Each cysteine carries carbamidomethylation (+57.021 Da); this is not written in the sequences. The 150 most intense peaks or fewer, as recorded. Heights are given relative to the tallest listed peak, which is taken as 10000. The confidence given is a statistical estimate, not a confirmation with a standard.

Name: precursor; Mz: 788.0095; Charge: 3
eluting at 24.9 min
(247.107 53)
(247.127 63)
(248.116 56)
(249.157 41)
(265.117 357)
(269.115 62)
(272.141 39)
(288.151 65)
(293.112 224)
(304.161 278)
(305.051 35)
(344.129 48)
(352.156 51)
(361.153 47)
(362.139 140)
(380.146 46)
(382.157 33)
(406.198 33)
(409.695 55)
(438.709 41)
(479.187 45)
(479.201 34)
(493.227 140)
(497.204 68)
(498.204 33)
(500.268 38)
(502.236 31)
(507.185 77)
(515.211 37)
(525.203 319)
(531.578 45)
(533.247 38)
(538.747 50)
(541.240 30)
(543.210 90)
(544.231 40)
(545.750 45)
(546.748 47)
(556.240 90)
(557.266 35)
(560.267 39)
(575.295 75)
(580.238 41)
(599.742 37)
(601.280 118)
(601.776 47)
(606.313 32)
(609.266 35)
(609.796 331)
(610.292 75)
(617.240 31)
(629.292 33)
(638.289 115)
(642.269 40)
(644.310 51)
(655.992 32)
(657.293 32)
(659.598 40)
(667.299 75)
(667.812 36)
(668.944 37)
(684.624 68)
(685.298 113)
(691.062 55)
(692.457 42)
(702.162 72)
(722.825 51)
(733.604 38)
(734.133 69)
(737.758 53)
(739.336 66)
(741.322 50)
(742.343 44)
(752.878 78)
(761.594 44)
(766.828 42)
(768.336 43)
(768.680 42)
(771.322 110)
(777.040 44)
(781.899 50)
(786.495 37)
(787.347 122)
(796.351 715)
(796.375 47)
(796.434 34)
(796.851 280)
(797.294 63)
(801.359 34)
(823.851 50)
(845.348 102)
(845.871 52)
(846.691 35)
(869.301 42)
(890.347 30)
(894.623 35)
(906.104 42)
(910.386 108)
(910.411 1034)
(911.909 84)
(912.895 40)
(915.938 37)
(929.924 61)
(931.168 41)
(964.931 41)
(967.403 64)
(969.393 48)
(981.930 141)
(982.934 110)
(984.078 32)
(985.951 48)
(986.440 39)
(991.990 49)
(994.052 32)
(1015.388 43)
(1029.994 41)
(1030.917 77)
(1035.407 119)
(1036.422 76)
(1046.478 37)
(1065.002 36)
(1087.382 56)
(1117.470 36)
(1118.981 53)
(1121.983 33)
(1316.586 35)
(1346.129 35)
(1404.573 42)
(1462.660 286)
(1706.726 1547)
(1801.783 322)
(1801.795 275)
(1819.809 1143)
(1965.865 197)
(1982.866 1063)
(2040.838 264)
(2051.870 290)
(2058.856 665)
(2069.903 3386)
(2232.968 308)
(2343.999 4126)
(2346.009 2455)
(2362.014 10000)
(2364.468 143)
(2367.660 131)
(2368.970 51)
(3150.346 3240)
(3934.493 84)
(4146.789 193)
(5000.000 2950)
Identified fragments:
ion	m/z
y2	304.16
y4	575.30
y4²⁺	288.15
y6²⁺	409.70
y8²⁺	502.24
y9²⁺	545.75
y10²⁺	609.80
y12	1462.66
y13²⁺	796.35
y14	1706.73
y15	1819.81
y15²⁺	910.41
y16	1982.87
y17	2069.90
y18	2232.97
b2	293.11
b3	380.15
b4	543.21
b6	771.32
b17	2058.86
y6-NH3	801.36
y8-NH3	986.44
y8-H2O²⁺	493.23
y10-NH3²⁺	601.28
y11-NH3	1316.59
y12-H2O²⁺	722.83
y14-NH3²⁺	845.35
y15-H2O	1801.80
y16-NH3	1965.87
y17-H2O	2051.87
b3-H2O	362.14
b4-H2O	525.20
b5-H2O	638.29
b17-H2O	2040.84
a2	265.12
a3	352.16
a4	515.21
precursor	2362.01
y10-NH3²⁺ iso1	601.78
y13²⁺ iso1	796.85
ID: EYSYLDEEDKSQGQDRDER
Confidence: almost certain, 99%
Other possibilities: none
Bond coverage: 13 of 18 | Order taken from the database: E8-D9, Q12-G13, Q14-D15, R16-D17, E18-R19

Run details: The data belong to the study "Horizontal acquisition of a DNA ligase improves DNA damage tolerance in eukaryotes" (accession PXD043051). The sample was taken from Adineta vaga. Proteins were cut into peptides with trypsin. Spectra were acquired on timsTOF Pro.